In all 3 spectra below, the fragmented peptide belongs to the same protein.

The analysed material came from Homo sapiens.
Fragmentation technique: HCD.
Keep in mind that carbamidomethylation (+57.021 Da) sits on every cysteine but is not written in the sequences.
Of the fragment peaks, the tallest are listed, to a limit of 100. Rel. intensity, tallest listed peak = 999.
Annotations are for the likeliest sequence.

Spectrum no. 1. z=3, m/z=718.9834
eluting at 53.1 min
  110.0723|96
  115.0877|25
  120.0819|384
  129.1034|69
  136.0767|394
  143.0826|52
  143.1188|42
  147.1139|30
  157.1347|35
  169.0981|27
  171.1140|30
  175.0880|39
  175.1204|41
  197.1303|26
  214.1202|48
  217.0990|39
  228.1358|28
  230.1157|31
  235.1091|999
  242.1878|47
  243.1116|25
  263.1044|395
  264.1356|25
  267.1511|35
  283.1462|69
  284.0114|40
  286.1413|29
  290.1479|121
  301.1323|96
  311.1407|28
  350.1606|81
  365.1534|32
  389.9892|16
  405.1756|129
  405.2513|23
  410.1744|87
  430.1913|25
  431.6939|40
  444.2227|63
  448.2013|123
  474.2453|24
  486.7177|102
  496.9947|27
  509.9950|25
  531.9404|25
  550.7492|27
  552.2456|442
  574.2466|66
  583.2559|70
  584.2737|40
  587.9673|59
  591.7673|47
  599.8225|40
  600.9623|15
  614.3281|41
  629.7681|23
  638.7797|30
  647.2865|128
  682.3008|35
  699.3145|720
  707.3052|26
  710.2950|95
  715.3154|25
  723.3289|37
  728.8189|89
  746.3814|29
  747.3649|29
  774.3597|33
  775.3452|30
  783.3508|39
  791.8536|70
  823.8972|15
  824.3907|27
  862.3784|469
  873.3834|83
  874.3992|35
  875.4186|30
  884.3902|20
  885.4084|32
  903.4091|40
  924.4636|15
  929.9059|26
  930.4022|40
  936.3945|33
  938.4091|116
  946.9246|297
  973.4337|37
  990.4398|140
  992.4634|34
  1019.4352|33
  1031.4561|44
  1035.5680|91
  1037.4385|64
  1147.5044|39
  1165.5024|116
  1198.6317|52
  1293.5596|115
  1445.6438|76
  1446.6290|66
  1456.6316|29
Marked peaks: y(2) +RD (290.1479), y(3) +D (405.1756), y(4) +F (552.2456), y(5) +F (699.3145), y(5)²⁺ (350.1606), y(6) +Y (862.3784), y(6)²⁺ (431.6939), y(7) +Q (990.4398), y(11) (1445.6438), y(11)²⁺ (723.3289), y(12)²⁺ +H (791.8536), y(13)²⁺ +Y (873.3834), y(14)²⁺ +F (946.9246), b(2) +DF (263.1044), b(3) +F (410.1744), b(5) +YH (710.2950), b(7) +PE (936.3945), b(8) +T (1037.4385), b(9) +Q (1165.5024), b(9)²⁺ (583.2559), b(10) +Q (1293.5596), b(10)²⁺ (647.2865), b(11) +Y (1456.6316), b(11)²⁺ (728.8189), y(7)-H2O²⁺ (486.7177), y(8)-H2O²⁺ (550.7492), y(14)-NH3²⁺ (938.4091), b(8)-H2O (1019.4352), b(9)-H2O²⁺ (574.2466), a(2) (235.1091), a(5) (682.3008), int TQ (230.1157), int FY-CO (283.1462), int YH (301.1323), int FY (311.1407), int FYH (448.2013), int PETQQ (584.2737), imm. H (110.0723), imm. F (120.0819), imm. Y (136.0767)
Sequences that fit: {"DFFYHPETQQYFFDRD": 0.99}

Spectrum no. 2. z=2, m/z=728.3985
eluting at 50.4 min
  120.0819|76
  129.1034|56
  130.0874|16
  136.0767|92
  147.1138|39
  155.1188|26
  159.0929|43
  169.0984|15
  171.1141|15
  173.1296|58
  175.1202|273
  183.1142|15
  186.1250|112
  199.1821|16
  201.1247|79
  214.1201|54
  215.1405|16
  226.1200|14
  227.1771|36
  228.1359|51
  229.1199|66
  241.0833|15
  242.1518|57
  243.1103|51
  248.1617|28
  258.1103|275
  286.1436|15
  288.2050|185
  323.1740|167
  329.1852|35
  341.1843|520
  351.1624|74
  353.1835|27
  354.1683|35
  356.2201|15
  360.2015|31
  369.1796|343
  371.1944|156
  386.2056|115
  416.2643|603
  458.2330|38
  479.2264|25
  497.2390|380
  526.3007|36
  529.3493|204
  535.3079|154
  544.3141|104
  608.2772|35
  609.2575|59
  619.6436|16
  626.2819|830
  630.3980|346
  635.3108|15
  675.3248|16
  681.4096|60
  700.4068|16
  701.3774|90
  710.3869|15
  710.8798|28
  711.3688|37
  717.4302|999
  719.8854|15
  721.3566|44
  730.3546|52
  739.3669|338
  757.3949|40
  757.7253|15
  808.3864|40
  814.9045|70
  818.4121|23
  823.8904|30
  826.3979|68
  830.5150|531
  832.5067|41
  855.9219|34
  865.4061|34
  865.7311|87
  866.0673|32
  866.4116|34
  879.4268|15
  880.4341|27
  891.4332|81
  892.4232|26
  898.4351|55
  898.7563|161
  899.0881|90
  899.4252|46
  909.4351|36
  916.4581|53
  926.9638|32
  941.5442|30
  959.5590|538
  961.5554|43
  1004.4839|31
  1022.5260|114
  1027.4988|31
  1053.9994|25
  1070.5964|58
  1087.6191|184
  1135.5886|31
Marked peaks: y(1) +R (175.1202), y(2) +I (288.2050), y(3) +Q (416.2643), y(4) +I (529.3493), y(5) +T (630.3980), y(6) +S (717.4302), y(7) +L (830.5150), y(8) +E (959.5590), y(9) +Q (1087.6191), y(9)²⁺ (544.3141), b(4) (369.1796), b(5) +Q (497.2390), b(6) +E (626.2819), b(7) +L (739.3669), b(8) +S (826.3979), y(6)-NH3 (700.4068), y(8)-H2O (941.5442), y(9)-NH3 (1070.5964), y(9)-H2O²⁺ (535.3079), b(5)-H2O (479.2264), b(6)-H2O (608.2772), b(6)-NH3 (609.2575), b(7)-H2O (721.3566), b(8)-H2O (808.3864), b(9)-H2O (909.4351), b(10)-H2O (1022.5260), a(4) (341.1843), a(7) (711.3688), precursor-NH3²⁺ (719.8854), int SI-CO (173.1296), int SI-H2O (183.1142), int SI (201.1247), int TI (215.1405), int IQ (242.1518), int QE (258.1103), int SIQ (329.1852), int IQE-H2O (353.1835), int IQE (371.1944), int GSIQ (386.2056)
Sequences that fit: {"(pyro)-QGSIQELSTIQIR": 0.99}

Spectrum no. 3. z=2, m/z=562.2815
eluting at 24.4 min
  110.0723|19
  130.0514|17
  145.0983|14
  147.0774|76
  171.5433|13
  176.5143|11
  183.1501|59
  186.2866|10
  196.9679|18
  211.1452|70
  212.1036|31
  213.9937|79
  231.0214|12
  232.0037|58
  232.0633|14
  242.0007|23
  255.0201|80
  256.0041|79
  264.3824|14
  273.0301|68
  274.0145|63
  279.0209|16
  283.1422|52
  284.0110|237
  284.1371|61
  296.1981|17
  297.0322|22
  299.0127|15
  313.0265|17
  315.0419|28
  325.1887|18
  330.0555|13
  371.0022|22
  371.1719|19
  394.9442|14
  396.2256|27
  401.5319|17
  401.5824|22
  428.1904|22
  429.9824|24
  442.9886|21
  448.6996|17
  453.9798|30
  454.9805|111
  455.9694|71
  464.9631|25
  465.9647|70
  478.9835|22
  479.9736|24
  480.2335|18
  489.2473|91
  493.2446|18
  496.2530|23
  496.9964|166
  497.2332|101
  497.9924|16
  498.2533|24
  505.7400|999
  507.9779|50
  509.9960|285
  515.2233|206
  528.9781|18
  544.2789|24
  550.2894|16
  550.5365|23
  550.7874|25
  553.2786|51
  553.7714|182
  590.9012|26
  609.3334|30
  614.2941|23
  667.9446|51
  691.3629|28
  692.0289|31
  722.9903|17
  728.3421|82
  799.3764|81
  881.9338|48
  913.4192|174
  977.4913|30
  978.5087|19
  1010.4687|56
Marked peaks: y(1) +Q (147.0774), y(2) +H (284.1371), y(3) +S (371.1719), y(4) +G (428.1904), y(5) +S (515.2233), y(6) +V (614.2941), y(7) +N (728.3421), y(8) +A (799.3764), y(9) +N (913.4192), y(10) +P (1010.4687), y(10)²⁺ (505.7400), b(2) +IP (211.1452), b(3) +N (325.1887), b(4) +A (396.2256), b(6) +NV (609.3334), b(10) (977.4913), b(10)²⁺ (489.2473), y(1)-NH3 (130.0514), y(9)-NH3²⁺ (448.6996), y(10)-NH3²⁺ (497.2332), b(5)-NH3 (493.2446), a(2) (183.1501), precursor-H2O²⁺ (553.2786), precursor-NH3²⁺ (553.7714), int PN (212.1036), int PNA (283.1422), int PNANV (496.2530), imm. H (110.0723)
Sequences that fit: {"IPNANVSGSHQ": 0.99}

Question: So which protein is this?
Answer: A-type voltage-gated potassium channel KCND2 (KCND2, Q9NZV8).

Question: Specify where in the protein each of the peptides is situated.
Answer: DFFYHPETQQYFFDRD (73-88), IPNANVSGSHQ (540-550), QGSIQELSTIQIR (550-562).

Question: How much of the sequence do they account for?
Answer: 39/630 residues (6%).